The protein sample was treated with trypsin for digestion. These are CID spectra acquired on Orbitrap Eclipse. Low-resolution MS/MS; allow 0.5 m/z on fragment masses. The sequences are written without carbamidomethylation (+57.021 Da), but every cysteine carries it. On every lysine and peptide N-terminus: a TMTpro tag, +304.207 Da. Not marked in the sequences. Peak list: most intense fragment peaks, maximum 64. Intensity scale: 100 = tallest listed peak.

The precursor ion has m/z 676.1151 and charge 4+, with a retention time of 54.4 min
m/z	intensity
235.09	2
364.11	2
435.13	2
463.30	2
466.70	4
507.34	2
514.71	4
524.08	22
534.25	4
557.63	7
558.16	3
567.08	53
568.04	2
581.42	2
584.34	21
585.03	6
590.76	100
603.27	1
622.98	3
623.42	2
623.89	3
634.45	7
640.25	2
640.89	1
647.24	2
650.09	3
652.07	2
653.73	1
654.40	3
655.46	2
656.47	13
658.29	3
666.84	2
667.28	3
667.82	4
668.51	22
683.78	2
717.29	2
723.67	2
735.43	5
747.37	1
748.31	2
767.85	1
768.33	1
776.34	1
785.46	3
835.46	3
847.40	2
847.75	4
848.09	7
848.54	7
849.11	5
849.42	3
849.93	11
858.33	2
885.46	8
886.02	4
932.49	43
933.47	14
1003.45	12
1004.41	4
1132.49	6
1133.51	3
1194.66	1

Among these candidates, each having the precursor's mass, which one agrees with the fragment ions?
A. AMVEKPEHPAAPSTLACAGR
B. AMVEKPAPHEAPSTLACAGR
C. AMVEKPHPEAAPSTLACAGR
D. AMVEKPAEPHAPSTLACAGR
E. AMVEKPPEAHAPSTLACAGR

B, sequence AMVEKPAPHEAPSTLACAGR. Compare the matched b and y ions: 23 for A, 28 for B, 22 for C, 24 for D and 22 for E.

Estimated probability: 0.99
What each peak is: {"y5": 534.25, "y6": 647.24, "y8": 835.46, "y9": 932.49, "y9^2+": 466.70, "y10": 1003.45, "y11": 1132.49, "y16^3+": 656.47, "b2": 507.34, "b4": 735.43, "b5^2+": 584.34, "b7^2+": 668.51, "b9^2+": 785.46, "b10^2+": 849.93, "b11^2+": 885.46, "b11^3+": 590.76, "y11^2+ or b10^3+": 567.08, "y9 13C": 933.47, "y10 13C": 1004.41, "y11 13C": 1133.51}